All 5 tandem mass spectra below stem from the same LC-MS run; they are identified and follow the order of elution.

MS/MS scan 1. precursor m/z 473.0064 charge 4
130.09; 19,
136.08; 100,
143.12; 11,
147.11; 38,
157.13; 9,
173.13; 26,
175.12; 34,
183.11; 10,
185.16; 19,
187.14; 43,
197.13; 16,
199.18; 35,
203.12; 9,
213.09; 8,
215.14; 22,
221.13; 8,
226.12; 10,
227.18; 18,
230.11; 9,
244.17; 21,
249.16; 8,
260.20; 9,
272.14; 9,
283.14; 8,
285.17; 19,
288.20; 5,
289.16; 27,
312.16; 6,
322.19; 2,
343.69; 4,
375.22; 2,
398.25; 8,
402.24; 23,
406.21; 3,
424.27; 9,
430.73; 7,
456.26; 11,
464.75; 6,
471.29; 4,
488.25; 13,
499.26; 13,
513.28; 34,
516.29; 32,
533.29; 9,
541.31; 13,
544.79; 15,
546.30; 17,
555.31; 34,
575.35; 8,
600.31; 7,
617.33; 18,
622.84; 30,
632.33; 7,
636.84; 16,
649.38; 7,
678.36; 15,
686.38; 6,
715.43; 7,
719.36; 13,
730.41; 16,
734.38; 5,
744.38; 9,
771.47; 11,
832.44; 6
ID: R[+14.0157]NLDIERPTYTNLNR
Probability: 0.85
Other possibilities: anything else, probability 0.15
Mods: methylation on R1; Explained intensity: 44%; Measured neutral mass: 1887.996 Da
Peak annotations: 175.12 y1; 289.16 y2; 402.24 y3; 516.29 y4; 617.33 y5; 632.33 y10²⁺; 285.17 b2; 398.25 b3; 513.28 b4; 456.26 b7²⁺; 555.31 b9²⁺; 636.84 b10²⁺; 744.38 b12²⁺; 272.14 y2-NH3; 499.26 y4-NH3; 600.31 y5-NH3; 546.30 b9-H2O²⁺; 678.36 b11-H2O²⁺; 136.08 Y immonium

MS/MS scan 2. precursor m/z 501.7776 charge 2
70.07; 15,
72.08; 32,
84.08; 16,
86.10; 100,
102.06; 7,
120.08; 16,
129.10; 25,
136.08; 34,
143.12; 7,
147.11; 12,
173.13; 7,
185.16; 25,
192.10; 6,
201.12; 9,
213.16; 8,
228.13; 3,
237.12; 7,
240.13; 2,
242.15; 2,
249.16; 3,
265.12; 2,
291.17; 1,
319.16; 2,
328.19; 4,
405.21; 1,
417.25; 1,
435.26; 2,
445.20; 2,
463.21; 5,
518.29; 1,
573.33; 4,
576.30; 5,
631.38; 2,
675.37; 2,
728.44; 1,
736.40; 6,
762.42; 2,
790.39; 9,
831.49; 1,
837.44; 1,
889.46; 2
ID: IVN[+0.9840]VLGSDGK
Probability: 0.99
Mods: deamidation on N3; Explained intensity: 63%; Measured neutral mass: 1001.541 Da
Peak annotations: 147.11 y1; 319.16 y3; 463.21 y5; 576.30 y6; 675.37 y7; 790.39 y8; 889.46 y9; 213.16 b2; 328.19 b3; 129.10 y1-H2O; 445.20 y5-H2O; 185.16 a2; 72.08 V immonium; 84.08 K-NH3 immonium; 86.10 L/I immonium

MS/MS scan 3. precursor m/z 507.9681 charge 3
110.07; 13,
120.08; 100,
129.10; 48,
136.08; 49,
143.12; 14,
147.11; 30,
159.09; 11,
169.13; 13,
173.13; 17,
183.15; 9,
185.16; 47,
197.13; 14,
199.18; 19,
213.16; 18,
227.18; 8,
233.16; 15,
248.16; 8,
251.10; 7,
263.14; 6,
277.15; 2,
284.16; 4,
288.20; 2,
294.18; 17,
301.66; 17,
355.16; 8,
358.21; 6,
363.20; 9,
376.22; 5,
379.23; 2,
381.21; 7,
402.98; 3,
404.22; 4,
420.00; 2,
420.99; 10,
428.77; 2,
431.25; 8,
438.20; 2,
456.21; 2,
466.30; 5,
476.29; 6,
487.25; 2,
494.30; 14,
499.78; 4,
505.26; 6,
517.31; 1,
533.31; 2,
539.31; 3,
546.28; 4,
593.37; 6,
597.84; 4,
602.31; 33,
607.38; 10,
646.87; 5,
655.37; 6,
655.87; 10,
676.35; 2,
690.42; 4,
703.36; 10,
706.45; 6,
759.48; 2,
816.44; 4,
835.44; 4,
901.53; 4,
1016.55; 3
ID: VLPPVSILTPEQTK
Probability: 0.99
Mods: none; Explained intensity: 46%; Measured neutral mass: 1520.882 Da
Peak annotations: 147.11 y1; 248.16 y2; 376.22 y3; 505.26 y4; 602.31 y5; 301.66 y5²⁺; 703.36 y6; 816.44 y7; 655.37 y12²⁺; 213.16 b2; 593.37 b6; 706.45 b7; 129.10 y1-H2O; 358.21 y3-H2O; 487.25 y4-H2O; 499.78 y9-H2O²⁺; 597.84 y11-H2O²⁺; 185.16 a2; 284.16 PVS internal; 294.18 PPV internal; 355.16 PEQ internal; 381.21 PPVS internal; 456.21 TPEQ internal; 494.30 PPVSI internal; 607.38 PPVSIL internal; 655.87 y12²⁺ isotope

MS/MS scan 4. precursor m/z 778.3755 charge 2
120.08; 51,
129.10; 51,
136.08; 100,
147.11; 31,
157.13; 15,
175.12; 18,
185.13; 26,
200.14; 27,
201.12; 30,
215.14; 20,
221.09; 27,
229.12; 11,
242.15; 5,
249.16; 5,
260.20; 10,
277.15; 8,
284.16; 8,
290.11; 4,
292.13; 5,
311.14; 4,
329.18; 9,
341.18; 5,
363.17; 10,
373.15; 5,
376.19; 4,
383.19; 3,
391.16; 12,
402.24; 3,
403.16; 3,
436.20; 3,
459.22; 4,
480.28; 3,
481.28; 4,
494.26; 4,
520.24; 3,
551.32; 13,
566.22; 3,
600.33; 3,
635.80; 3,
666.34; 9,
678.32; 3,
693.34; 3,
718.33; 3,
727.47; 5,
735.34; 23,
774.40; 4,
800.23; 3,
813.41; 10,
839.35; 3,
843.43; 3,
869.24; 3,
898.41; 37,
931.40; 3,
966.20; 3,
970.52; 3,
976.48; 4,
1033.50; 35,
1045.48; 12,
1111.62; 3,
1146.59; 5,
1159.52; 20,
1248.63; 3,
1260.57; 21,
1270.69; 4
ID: YGSTLGYFDAGYLK selected as M+1
Probability: 0.99
Mods: none; Explained intensity: 53%; Measured neutral mass: 1554.736 Da (M+1 peak)
Peak annotations: 147.11 y1; 260.20 y2; 480.28 y4; 551.32 y5; 666.34 y6; 813.41 y7; 976.48 y8; 1033.50 y9; 1146.59 y10; 221.09 b2; 129.10 y1-H2O; 290.11 b3-H2O; 391.16 b4-H2O; 215.14 TL internal; 249.16 YL-CO internal; 277.15 YL internal; 292.13 AGY internal; 311.14 YF internal; 120.08 F immonium; 136.08 Y immonium

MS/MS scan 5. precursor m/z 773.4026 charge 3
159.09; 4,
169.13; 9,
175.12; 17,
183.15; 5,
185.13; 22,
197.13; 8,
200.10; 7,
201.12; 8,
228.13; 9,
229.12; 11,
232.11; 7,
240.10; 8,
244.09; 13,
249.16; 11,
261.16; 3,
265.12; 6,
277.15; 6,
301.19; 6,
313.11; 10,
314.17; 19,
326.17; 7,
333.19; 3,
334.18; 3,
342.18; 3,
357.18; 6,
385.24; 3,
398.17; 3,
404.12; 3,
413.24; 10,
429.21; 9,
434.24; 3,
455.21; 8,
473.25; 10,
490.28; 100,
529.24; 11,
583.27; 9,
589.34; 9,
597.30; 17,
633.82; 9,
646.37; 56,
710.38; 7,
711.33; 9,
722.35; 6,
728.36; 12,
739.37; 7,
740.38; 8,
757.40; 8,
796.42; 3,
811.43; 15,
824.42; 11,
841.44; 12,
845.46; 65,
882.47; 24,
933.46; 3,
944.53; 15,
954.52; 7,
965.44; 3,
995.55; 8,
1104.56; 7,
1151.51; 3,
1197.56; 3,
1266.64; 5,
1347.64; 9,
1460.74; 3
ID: QSQANPLPVEEQIATIYTGTR selected as M+2
Probability: 0.98
Mods: none; Explained intensity: 18%; Measured neutral mass: 2317.186 Da (M+2 peak)
Peak annotations: 175.12 y1; 333.19 y3; 434.24 y4; 597.30 y5; 710.38 y6; 811.43 y7; 882.47 y8; 995.55 y9; 529.24 b5; 739.37 b7; 398.17 b4-NH3; 722.35 b7-NH3; 740.38 b7 isotope

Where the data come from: enzyme=trypsin. Spectrometer: Q Exactive HF.